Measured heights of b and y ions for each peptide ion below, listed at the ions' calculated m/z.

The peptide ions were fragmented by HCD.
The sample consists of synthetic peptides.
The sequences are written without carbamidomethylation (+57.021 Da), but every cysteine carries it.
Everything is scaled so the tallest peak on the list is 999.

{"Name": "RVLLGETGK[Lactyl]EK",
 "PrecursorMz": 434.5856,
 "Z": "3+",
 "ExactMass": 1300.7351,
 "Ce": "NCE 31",
 "mass_to_charge": [147.113, 238.639, 241.676, 256.177, 270.187, 276.155, 317.674, 369.261, 467.248, 476.271, 482.345, 533.293, 539.366, 634.341, 668.409, 763.383, 769.457, 820.405, 826.478, 933.489],
 "rel_int": [239, 12, 17, 155, 42, 136, 160, 999, 11, 80, 359, 385, 498, 400, 291, 69, 2, 113, 3, 7],
 "label": ["y1", "y3(2+)", "b4(2+)", "b2", "b5(2+)", "y2", "y5(2+)", "b3", "y8(2+)", "y3", "b4", "y4", "b5", "y5", "b6", "y6", "b7", "y7", "b8", "y8"]}

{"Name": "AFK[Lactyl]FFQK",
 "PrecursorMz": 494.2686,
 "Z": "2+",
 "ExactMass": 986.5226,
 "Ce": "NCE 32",
 "mass_to_charge": [147.113, 219.113, 275.171, 285.158, 385.216, 419.229, 422.240, 458.750, 566.297, 569.308, 713.366, 769.424, 841.424, 916.493],
 "rel_int": [389, 244, 287, 90, 121, 395, 526, 241, 47, 706, 24, 999, 17, 145],
 "label": ["y1", "b2", "y2", "y4(2+)", "y5(2+)", "b3", "y3", "y6(2+)", "b4", "y4", "b5", "y5", "b6", "y6"]}

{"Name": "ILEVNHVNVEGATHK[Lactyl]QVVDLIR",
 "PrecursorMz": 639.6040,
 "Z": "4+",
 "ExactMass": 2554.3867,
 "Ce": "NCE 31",
 "mass_to_charge": [175.119, 227.175, 258.661, 288.203, 308.195, 353.698, 356.218, 401.287, 421.758, 451.261, 455.286, 460.253, 509.788, 516.314, 521.816, 569.329, 584.320, 590.346, 602.820, 615.382, 617.343, 640.870, 663.029, 701.043, 704.899, 706.388, 714.451, 719.043, 734.066, 769.420, 777.080, 805.457, 814.775, 818.954, 842.509, 875.976, 919.500, 925.510, 971.013, 994.040, 1018.568, 1042.625, 1051.061, 1078.061, 1100.595, 1134.603, 1165.117, 1179.684, 1280.732, 1408.791, 1537.833, 1636.902],
 "rel_int": [389, 658, 10, 125, 2, 16, 88, 368, 5, 20, 24, 64, 2, 159, 40, 7, 5, 344, 5, 153, 4, 137, 204, 225, 344, 70, 153, 15, 135, 247, 999, 24, 632, 151, 417, 413, 27, 285, 5, 85, 33, 288, 103, 9, 6, 3, 8, 110, 49, 10, 15, 3],
 "label": ["y1", "b2", "y4(2+)", "y2", "y5(2+)", "b6(2+)", "b3", "y3", "y7(2+)", "y11(3+)", "b4", "b8(2+)", "b9(2+)", "y4", "y8(2+)", "b5", "y15(3+)", "y9(2+)", "b11(2+)", "y5", "y16(3+)", "y10(2+)", "y17(3+)", "y18(3+)", "y12(2+)", "b6", "y6", "b19(3+)", "y19(3+)", "y13(2+)", "y20(3+)", "b7", "y21(3+)", "y14(2+)", "y7", "y15(2+)", "b8", "y16(2+)", "b17(2+)", "y17(2+)", "b9", "y8", "y18(2+)", "b19(2+)", "y19(2+)", "b20(2+)", "y20(2+)", "y9", "y10", "y12", "y13", "y14"]}

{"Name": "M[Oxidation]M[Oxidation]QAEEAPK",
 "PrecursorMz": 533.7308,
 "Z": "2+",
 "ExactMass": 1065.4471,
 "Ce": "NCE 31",
 "mass_to_charge": [147.113, 244.166, 295.078, 315.203, 322.666, 386.695, 423.137, 444.245, 460.213, 494.174, 573.288, 623.216, 644.325, 752.259, 772.384, 823.296, 919.419],
 "rel_int": [288, 999, 253, 346, 3, 11, 105, 211, 50, 114, 114, 38, 741, 67, 348, 95, 57],
 "label": ["y1", "y2", "b2", "y3", "y6(2+)", "y7(2+)", "b3", "y4", "y8(2+)", "b4", "y5", "b5", "y6", "b6", "y7", "b7", "y8"]}

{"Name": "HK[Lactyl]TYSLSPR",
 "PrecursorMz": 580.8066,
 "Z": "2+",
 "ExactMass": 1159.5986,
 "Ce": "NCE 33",
 "mass_to_charge": [175.119, 272.172, 338.182, 359.204, 439.230, 472.288, 512.277, 559.320, 722.383, 802.409, 823.431, 889.441, 1023.547],
 "rel_int": [136, 65, 610, 42, 33, 27, 15, 91, 195, 15, 999, 20, 584],
 "label": ["y1", "y2", "b2", "y3", "b3", "y4", "y8(2+)", "y5", "y6", "b6", "y7", "b7", "y8"]}

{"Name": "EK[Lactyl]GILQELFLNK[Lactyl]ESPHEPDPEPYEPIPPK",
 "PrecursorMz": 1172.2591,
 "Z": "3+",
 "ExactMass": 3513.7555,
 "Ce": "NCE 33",
 "mass_to_charge": [147.113, 244.166, 330.166, 341.218, 387.187, 551.355, 679.372, 940.514, 1166.609],
 "rel_int": [76, 267, 136, 999, 205, 98, 87, 114, 104],
 "label": ["y1", "y2", "b2", "y3", "b3", "y5", "b11(2+)", "y8", "y10"]}

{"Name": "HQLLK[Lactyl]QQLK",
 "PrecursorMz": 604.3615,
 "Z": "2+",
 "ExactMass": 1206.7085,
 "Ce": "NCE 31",
 "mass_to_charge": [147.113, 260.197, 266.125, 346.708, 358.719, 379.209, 388.255, 410.737, 492.293, 516.314, 531.309, 535.832, 692.409, 716.430, 820.468, 829.514, 942.598, 948.526, 1061.610, 1070.657],
 "rel_int": [745, 386, 904, 233, 76, 187, 831, 12, 118, 156, 66, 88, 297, 286, 277, 354, 999, 350, 162, 471],
 "label": ["y1", "y2", "b2", "b5(2+)", "y5(2+)", "b3", "y3", "b6(2+)", "b4", "y4", "b8(2+)", "y8(2+)", "b5", "y5", "b6", "y6", "y7", "b7", "b8", "y8"]}